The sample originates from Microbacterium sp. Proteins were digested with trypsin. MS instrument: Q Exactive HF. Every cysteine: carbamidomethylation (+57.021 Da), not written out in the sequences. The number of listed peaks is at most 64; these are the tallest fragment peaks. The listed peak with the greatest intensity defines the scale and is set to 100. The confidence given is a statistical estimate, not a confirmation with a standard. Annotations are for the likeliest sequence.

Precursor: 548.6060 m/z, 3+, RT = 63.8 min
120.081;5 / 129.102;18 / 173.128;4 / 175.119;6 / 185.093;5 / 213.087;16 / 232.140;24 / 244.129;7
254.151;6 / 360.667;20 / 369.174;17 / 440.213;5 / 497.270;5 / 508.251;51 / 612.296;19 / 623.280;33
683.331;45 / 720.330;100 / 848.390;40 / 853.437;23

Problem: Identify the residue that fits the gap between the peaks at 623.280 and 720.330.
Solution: They sit 97.050 apart, and that matches proline (P) (residue mass 97.053).

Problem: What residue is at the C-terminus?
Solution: Arginine (R).

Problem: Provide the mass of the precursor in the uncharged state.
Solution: The expression (m/z − 1.00728) × 3 evaluates to 1642.796 Da.

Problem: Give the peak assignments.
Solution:
y1 +R: 175.119
y2 +G: 232.140
y4 +FE: 508.251
y5 +D: 623.280
y6 +P: 720.330
y6++: 360.667
y8 +GA: 848.390
b2 +KD: 244.129
b5 +PGV: 497.270
b6 +D: 612.296
b7 +A: 683.331
b9 +LG: 853.437
internal-DP-CO: 185.093
internal-DP: 213.087
internal-PGV: 254.151
internal-DPGV: 369.174
internal-PGVDA: 440.213
imm(F): 120.081

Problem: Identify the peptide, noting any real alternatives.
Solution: KDPGVDALGAPDFEGR
Estimated probability: 99%

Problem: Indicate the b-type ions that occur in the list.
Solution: b2, b5, b6, b7 and b9.

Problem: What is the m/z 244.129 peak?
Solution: The annotation at m/z 244.129 is b2, which stands for the first 2 residues (KD), charge 1+.